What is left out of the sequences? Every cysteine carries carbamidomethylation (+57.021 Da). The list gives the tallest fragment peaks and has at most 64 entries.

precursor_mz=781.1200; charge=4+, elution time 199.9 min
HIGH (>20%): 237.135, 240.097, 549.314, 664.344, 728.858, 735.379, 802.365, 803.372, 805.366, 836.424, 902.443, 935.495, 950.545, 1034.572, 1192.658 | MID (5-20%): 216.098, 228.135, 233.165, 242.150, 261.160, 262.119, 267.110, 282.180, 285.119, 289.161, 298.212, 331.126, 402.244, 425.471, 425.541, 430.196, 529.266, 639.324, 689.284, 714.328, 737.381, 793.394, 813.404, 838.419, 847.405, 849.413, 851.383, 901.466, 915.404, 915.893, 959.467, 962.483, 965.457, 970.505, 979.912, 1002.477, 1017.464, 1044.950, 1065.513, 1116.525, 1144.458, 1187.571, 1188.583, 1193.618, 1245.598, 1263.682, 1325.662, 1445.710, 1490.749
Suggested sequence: HVCLGFVHNFSEDTGEEQVVTADFINR via the M+1 peak (85%)
Modifications: only the fixed ones; Chemical formula: C136H202N38O45S; Share of listed intensity explained: 46%; Bond coverage: 14 of 26; Protein match: Pyruvate dehydrogenase phosphatase regulatory subunit, mitochondrial (PDPR, Q8NCN5); Location: 811-837; Taxon: Homo sapiens; Order taken from the database: H1-V2, C3-F6, H8-E12, D13-E16, N26-R27
Ion assignments:
internal-QV: 228.135
internal-FI-CO: 233.165
b2: 237.135
internal-FI: 261.160
internal-NF: 262.119
y2: 289.161
y3: 402.244
y4: 549.314
y5: 664.344
b6: 714.328
y6: 735.379
b7: 813.404
y7: 836.424
y15++: 847.405
b16++: 915.404
y8: 935.495
b17++: 979.912
y9: 1034.572

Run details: The sample was taken from Homo sapiens. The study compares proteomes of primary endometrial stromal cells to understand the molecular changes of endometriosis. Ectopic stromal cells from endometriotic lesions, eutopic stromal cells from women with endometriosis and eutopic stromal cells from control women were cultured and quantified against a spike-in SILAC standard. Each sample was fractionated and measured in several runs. The sample: material: eutopic endometrial stromal cells; method: SILAC spike-in standard, Q Exactive LC-MS/MS. The proteins had been digested by trypsin. Precursor fragmentation: HCD.